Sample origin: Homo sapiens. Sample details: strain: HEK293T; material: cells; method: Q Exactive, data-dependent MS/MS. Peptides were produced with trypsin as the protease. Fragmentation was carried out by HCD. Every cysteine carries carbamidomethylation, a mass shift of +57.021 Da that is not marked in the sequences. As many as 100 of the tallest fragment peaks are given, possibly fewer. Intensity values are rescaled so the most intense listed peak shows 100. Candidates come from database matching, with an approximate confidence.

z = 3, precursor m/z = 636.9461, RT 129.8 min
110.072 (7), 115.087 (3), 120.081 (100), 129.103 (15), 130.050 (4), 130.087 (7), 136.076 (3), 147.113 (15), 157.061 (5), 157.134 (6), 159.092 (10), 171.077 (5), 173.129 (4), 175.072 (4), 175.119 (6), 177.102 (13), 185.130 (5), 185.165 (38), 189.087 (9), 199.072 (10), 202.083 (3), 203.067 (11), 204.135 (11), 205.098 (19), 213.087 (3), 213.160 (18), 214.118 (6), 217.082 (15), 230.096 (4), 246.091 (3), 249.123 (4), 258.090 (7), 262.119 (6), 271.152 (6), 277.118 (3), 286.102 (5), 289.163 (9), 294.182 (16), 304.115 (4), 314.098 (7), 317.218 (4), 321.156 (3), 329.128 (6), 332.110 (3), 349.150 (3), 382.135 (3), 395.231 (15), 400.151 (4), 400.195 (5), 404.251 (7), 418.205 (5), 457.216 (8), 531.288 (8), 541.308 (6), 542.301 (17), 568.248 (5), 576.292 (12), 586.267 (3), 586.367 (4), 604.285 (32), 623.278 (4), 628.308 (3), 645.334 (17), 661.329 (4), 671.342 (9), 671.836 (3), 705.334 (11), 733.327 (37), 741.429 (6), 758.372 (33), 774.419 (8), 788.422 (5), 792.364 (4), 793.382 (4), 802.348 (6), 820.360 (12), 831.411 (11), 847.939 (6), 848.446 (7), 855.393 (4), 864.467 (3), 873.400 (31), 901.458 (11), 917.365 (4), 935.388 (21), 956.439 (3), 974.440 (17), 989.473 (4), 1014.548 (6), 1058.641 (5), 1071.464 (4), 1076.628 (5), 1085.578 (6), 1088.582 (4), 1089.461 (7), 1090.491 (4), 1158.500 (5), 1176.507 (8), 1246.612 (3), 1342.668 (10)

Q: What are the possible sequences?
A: GGREGFESDTDSEFTFK
ID confidence: almost certain
Other possibilities: nothing close

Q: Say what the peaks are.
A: 120.081 [imm. F]; 129.103 [y1-H2O]; 130.087 [y1-NH3]; 147.113 [y1]; 175.072 [internal SD-CO]; 177.102 [internal GF-CO]; 189.087 [internal ES-CO]; 199.072 [internal ES-H2O]; 203.067 [internal SD]; 205.098 [internal GF]; 217.082 [internal ES]; 249.123 [internal FT]; 271.152 [b3]; 277.118 [internal FE]; 286.102 [internal SDT-H2O]; 294.182 [y2]; 304.115 [internal SDT]; 314.098 [internal ESD-H2O]; 332.110 [internal ESD]; 395.231 [y3]; 400.195 [b4]; 457.216 [b5]; 542.301 [y4]; 576.292 [a6]; 604.285 [b6]; 671.342 [y5]; 705.334 [a7]; 733.327 [b7]; 758.372 [y6]; 792.364 [a8]; 802.348 [b8-H2O]; 820.360 [b8]; 855.393 [y7-H2O]; 873.400 [y7]; 935.388 [b9]; 956.439 [y8-H2O]; 974.440 [y8]; 1071.464 [y9-H2O]; 1158.500 [y10-H2O]; 1176.507 [y10]

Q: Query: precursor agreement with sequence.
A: By calculation the m/z is 636.9464, which means an error of -0.5 ppm.